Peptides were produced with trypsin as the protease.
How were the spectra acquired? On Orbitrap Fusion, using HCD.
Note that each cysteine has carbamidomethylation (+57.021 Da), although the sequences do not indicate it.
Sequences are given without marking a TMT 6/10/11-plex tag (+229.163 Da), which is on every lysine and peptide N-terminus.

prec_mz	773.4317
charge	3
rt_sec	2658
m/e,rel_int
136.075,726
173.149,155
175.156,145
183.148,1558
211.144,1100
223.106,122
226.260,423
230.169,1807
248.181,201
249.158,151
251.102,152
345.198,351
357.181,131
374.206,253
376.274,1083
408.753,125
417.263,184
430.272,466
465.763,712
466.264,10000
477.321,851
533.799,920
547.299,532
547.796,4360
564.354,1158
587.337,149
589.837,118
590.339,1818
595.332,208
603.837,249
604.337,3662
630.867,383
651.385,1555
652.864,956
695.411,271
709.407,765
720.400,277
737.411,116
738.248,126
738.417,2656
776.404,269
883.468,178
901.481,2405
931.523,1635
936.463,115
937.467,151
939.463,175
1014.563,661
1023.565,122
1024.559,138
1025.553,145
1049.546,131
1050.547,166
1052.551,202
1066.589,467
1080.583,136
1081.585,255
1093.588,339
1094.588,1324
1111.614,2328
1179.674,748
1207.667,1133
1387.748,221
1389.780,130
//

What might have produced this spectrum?
1. DKNDYLPLYSSSTK (confidence 99%)

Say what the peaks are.
Imm-Y = 136.075 | internal-LP-CO = 183.148 | internal-LP = 211.144 | internal-YS-CO = 223.106 | cleaved tag = 230.169 | internal-YS = 251.102 | b1 = 345.198 | internal-YLP = 374.206 | y1 = 376.274 | b3^2 = 408.753 | b4^2 = 466.264 | y2 = 477.321 | b5^2 = 547.796 | y3 = 564.354 | internal-KND = 587.337 | b6-H2O^2 = 595.332 | b6^2 = 604.337 | y4 = 651.385 | b7^2 = 652.864 | b8^2 = 709.407 | y5-H2O = 720.400 | y5 = 738.417 | y6-H2O = 883.468 | y6 = 901.481 | b4 = 931.523 | y7 = 1014.563 | a5 = 1066.589 | b5 = 1094.588 | y8 = 1111.614 | a6 = 1179.674 | b6 = 1207.667

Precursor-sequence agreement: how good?
By calculation the m/z is 773.4331, which means an error of -1.8 ppm.

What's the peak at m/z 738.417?
The peak at m/z 738.417 is y5: the last 5 residues (SSSTK), charge 1+.

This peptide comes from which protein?
Zinc finger protein 148 (ZNF148, Q9UQR1), residues 341 to 354.

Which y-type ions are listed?
y1, y2, y3, y4, y5, y6, y7 and y8.